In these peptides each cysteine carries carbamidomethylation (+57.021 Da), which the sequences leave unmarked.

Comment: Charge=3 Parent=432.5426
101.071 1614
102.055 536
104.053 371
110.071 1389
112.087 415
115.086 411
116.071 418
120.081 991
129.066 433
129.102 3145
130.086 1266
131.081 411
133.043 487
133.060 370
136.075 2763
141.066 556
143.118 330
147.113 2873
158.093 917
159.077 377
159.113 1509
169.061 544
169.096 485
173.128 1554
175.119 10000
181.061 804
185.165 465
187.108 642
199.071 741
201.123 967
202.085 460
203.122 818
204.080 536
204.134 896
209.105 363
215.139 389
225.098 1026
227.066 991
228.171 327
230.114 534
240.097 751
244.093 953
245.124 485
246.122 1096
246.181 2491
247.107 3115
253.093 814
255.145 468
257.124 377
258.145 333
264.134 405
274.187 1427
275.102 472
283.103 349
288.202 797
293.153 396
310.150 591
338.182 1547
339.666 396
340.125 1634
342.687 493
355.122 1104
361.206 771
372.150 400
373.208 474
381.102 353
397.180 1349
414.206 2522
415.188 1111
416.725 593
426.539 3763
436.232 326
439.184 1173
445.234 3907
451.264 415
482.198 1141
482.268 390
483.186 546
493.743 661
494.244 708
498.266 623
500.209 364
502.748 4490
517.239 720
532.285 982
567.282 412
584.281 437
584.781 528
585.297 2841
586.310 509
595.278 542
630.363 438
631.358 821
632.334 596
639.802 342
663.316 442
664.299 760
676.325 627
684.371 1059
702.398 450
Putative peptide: QYDGSGRPYPR
Estimated confidence: 0.99
Modified residues: none; Calculated mass: 1294.6054 Da; Error: +0.4 ppm; Share of listed intensity explained: 33%; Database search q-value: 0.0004; Residues the ladder does not order: G6-R7, P8-P10
What each peak is: y1 +R 175.119, y4 +PYP 532.285, y6++ +GR 373.208, y7++ +S 416.725, y8++ +G 445.234, y9++ +D 502.748, y10++ +Y 584.281, y1-NH3 158.093, y2-NH3 255.145, y8-H2O++ 436.232, y9-H2O++ 493.743, b2-NH3 275.102, a1 101.071, a2 264.134, prec-H2O+++ 426.539, immonium R-NH3 112.087, immonium Y 136.075, y9-H2O++ 13C 494.244, y10++ 13C 584.781

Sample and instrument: organism=Arabidopsis thaliana. Recorded for this sample: material: anthers; time: flower stage 12-15; genotype: QQS overexpression (35S:QQS-GFP); extract: anti-GFP immunoprecipitation. Protease: trypsin. Spectra were recorded on LTQ using HCD fragmentation.